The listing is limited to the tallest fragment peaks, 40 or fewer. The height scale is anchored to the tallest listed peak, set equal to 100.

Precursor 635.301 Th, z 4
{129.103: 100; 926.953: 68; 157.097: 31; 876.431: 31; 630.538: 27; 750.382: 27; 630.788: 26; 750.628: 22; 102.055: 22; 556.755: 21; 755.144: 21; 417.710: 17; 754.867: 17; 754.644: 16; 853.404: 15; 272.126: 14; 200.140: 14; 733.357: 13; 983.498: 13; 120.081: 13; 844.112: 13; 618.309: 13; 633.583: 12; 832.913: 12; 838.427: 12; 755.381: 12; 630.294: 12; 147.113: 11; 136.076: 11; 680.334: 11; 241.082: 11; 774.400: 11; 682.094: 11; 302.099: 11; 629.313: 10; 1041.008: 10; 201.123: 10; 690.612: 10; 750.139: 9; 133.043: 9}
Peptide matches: {"VGDADDITSSLAHAHVDWRETDK": "90%"}
Modifications: none | Elemental formula: C107H164N32O40 | Share of listed intensity explained: 48% | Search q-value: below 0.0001 | Neutral mass: 2537.175 Da | Residues whose order the peaks leave open: V1-G2, A4-D5, S10-D17, W18-D22
Assigned peaks:
mz,ion
102.055,Imm-E
129.103,a2
147.113,y1
157.097,b2
201.123,internal SL
272.126,b3
302.099,internal DAD
417.710,y6^2+
618.309,y16^3+
832.913,y14^2+
876.431,y15^2+
926.953,y16^2+
983.498,y17^2+
1041.008,y18^2+

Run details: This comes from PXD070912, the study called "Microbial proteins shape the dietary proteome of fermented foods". Bead-beating lysis in 5% SDS, S-Trap digestion with trypsin, 1 µg peptides on 75 cm PepMap C18 nanoLC, 140 min gradient, Orbitrap Exploris 480 DDA top-15. Recorded for this sample: material: tempeh; extract: SDS lysate, S-Trap tryptic peptides. The proteins underwent trypsin digestion. Instrument and fragmentation method: Orbitrap Exploris 480, HCD.